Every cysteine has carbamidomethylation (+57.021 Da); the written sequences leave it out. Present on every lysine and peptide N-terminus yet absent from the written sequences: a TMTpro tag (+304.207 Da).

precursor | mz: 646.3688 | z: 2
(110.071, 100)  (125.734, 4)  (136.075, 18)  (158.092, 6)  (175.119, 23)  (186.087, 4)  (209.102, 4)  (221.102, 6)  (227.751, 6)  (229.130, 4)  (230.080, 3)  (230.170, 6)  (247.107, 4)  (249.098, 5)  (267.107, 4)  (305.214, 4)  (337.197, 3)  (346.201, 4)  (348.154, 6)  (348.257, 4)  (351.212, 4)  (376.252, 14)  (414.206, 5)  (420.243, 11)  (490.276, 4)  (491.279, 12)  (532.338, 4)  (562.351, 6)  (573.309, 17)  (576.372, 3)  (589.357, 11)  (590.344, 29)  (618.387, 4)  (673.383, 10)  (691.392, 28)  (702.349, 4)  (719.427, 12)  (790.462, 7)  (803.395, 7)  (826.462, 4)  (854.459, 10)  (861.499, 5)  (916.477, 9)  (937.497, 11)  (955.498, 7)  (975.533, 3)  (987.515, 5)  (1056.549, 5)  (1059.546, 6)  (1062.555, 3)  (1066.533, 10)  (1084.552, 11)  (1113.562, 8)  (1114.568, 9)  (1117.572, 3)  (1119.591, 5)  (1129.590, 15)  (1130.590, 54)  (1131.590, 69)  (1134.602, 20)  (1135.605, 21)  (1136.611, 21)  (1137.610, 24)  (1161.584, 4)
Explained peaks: 175.12 y1, 573.31 y6, 702.35 y7, 803.40 y8, 916.48 y9, 376.25 b1, 719.43 b4, 790.46 b5, 861.50 b6, 975.53 b7, 158.09 y1-NH3, 229.13 y2-NH3, 414.21 y4-NH3, 348.26 a1, 305.21 whole tag
ID: AITEAANAAR (99%)
Mods: only the fixed ones; Calculated mass: 1290.7217 Da; Precursor error: +1.1 ppm; Bond coverage: 8 of 9; Organism: Homo sapiens; Measured neutral mass: 1290.723 Da

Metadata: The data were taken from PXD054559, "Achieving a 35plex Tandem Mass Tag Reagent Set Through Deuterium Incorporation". Derived from Homo sapiens. Sample conditions: material: cells. The digest was prepared with trypsin. The method of fragmentation was HCD.